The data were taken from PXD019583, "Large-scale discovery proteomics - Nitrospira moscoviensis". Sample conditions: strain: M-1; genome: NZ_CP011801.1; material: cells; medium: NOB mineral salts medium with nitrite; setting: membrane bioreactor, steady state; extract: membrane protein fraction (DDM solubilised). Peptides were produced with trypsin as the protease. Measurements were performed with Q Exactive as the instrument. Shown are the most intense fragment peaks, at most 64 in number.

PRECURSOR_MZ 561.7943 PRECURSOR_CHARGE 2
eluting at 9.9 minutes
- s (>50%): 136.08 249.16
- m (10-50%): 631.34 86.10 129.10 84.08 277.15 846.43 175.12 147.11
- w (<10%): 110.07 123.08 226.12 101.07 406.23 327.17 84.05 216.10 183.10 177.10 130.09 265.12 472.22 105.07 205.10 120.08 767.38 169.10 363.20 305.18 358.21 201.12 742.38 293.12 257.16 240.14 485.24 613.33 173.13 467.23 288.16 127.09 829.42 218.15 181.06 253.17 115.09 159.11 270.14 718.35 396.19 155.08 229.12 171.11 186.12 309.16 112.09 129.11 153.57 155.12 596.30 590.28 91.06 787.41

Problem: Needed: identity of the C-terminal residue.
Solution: Lysine (K).

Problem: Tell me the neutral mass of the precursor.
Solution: Subtract 1.00728 from the m/z and multiply the result by 2: 1121.574 Da.

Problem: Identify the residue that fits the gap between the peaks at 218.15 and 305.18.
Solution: The two peaks differ by 87.03; this matches serine (S), residue mass 87.03.

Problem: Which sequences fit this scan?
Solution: YLSQPQTSAK
Match confidence: 0.99

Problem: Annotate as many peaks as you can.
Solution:
84.05	Imm-Q-NH3
84.08	Imm-K-NH3
86.10	Imm-L/I
101.07	Imm-Q
129.10	y1-H2O
130.09	y1-NH3
136.08	Imm-Y
147.11	y1
201.12	y2-NH3
216.10	internal SQ
218.15	y2
226.12	internal QP
249.16	a2
277.15	b2
288.16	y3-NH3
305.18	y3
309.16	internal PQT-H2O
327.17	internal PQT
406.23	y4
485.24	internal PQTSA
613.33	y6-H2O
631.34	y6
742.38	y7-NH3
846.43	y8

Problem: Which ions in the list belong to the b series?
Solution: b2.